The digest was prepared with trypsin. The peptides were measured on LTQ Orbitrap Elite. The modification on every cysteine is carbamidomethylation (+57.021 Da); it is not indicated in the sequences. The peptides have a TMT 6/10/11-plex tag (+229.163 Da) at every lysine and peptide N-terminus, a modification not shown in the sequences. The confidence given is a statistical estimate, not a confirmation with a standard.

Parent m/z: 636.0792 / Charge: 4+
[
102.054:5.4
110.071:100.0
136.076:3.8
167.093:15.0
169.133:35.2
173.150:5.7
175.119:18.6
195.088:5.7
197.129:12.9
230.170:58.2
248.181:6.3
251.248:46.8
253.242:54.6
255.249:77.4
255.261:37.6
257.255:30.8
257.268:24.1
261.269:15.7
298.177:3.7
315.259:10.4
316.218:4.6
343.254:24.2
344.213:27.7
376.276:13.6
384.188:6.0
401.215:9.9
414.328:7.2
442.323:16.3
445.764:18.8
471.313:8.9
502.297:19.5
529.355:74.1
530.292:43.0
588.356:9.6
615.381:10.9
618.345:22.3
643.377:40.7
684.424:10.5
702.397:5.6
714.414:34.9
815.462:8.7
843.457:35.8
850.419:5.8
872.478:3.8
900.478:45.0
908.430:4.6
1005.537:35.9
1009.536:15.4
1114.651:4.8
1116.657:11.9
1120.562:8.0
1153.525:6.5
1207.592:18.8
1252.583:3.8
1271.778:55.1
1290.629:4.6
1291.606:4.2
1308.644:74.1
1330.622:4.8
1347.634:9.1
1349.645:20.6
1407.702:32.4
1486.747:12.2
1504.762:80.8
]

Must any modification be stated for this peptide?
No reportable modification.

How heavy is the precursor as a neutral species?
2540.288 Da, which is the difference m/z − 1.00728 multiplied by 4.

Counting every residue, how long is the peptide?
Length: 18 residues.

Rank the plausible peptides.
NWLAEGHPVTSDCSKPER (confidence 99%)

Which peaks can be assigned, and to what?
102.054 immonium E
110.071 immonium H
167.093 internal GH-CO
169.133 internal PV-CO
175.119 y1
195.088 internal GH
197.129 internal PV
230.170 intact tag
298.177 internal PVT
316.218 a1
344.213 b1
384.188 y3-NH3
401.215 y3
502.297 a2
530.292 b2
615.381 a3
643.377 b3
714.414 b4
815.462 a5
843.457 b5
872.478 a6
900.478 b6
1005.537 y6
1120.562 y7
1207.592 y8
1290.629 y9-H2O
1291.606 y9-NH3
1308.644 y9
1407.702 y10
1486.747 y11-H2O
1504.762 y11